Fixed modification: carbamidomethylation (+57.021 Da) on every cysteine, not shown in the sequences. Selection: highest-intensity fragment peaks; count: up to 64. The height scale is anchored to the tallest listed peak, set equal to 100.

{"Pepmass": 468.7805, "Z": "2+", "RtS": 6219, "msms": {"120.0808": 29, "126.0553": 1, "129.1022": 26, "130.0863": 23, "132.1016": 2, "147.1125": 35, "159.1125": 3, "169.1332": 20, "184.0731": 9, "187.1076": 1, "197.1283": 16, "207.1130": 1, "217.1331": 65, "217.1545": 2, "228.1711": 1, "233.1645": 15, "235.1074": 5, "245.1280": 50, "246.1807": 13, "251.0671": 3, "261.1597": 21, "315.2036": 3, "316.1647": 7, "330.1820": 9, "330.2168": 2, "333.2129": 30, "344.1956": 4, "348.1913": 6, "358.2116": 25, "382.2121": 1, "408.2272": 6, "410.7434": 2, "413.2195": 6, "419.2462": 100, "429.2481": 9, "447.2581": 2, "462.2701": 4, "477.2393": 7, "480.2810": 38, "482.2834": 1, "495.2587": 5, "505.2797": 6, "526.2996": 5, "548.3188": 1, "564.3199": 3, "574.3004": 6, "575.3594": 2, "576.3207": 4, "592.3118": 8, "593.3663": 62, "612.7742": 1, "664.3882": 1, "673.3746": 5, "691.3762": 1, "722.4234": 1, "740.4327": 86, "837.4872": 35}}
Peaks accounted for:
| m/z | ion |
|---|---|
| 147.1125 | y_1+ |
| 246.1807 | y_2+ |
| 333.2129 | y_3+ |
| 480.2810 | y_4+ |
| 593.3663 | y_5+ |
| 740.4327 | y_6+ |
| 837.4872 | y_7+ |
| 419.2462 | y_7++ |
| 197.1283 | b_2+ |
| 344.1956 | b_3+ |
| 691.3762 | b_6+ |
| 129.1022 | y_1-H2O+ |
| 130.0863 | y_1-NH3+ |
| 228.1711 | y_2-H2O+ |
| 315.2036 | y_3-H2O+ |
| 462.2701 | y_4-H2O+ |
| 575.3594 | y_5-H2O+ |
| 722.4234 | y_6-H2O+ |
| 673.3746 | b_6-H2O+ |
| 169.1332 | a_2+ |
| 159.1125 | int. SV-CO |
| 187.1076 | int. SV |
| 207.1130 | int. FS-CO |
| 217.1331 | int. PF-CO |
| 233.1645 | int. FL-CO |
| 235.1074 | int. FS |
| 245.1280 | int. PF |
| 261.1597 | int. FL |
| 330.1820 | int. LFS-H2O |
| 348.1913 | int. LFS |
| 358.2116 | int. PFL |
| 408.2272 | int. FLF |
| 447.2581 | int. LFSV |
| 495.2587 | int. FLFS |
| 505.2797 | int. PFLF |
| 592.3118 | int. PFLFS |
| 120.0808 | imm F |
Rank 1: VPFLFSVK
Probability: 99%
Also possible: -
Theoretical neutral mass: 935.5480 Da | Precursor mass error: -1.7 ppm | Explained intensity: 91% | Bonds covered: 7 of 7 | Stretches of unproven order: none

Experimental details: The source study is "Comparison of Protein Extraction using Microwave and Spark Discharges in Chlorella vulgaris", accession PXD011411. The sample was prepared from Chlorella vulgaris. Sample conditions: material: whole cells; treatment: spark discharge; extract: pellet; time: directly processed. Digest: trypsin. Spectra were recorded on Q Exactive using HCD fragmentation.